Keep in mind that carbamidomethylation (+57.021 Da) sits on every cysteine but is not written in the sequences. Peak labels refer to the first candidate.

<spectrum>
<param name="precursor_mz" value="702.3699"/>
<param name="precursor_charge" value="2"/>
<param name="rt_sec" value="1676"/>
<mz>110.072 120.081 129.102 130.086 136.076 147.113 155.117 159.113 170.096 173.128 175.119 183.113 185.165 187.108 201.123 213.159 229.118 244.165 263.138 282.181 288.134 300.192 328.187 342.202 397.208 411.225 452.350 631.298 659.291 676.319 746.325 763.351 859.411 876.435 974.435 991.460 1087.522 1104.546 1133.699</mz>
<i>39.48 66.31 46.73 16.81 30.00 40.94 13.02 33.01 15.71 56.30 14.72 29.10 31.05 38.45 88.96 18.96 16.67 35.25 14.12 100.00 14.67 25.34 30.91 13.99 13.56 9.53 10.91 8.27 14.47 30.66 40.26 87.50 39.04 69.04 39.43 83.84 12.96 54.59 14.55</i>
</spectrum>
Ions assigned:
676.319 → y_5
763.351 → y_6 +S
876.435 → y_7 +L
991.460 → y_8 +D
1104.546 → y_9 +L
201.123 → b_2 +LS
300.192 → b_3 +V
229.118 → y_2-NH3
659.291 → y_5-NH3
746.325 → y_6-NH3
859.411 → y_7-NH3
974.435 → y_8-NH3
1087.522 → y_9-NH3
183.113 → b_2-H2O
282.181 → b_3-H2O
173.128 → a_2
159.113 → internal SV-CO
185.165 → internal VL-CO
187.108 → internal SV
213.159 → internal VL
328.187 → internal VLD
342.202 → internal LDL
Ranked matches:
#1 LSVLDLSCNRLN	99%
Mods: only the fixed ones
Calculated mass: 1402.7238 Da
Precursor mass error: +1.0 ppm
Bond coverage: 6 of 11
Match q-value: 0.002
Protein: Monocyte differentiation antigen CD14 (CD14, Q9TTT3)
Residues: 295-306
Stretches of unproven order: L1-S2, C8-N12

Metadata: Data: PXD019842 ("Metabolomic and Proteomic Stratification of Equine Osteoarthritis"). The sample was prepared from Equus caballus. Conditions of this sample: material: synovial fluid; extract: ProteoMiner depleted. The digest was prepared with trypsin. What were the spectra measured on? Q Exactive.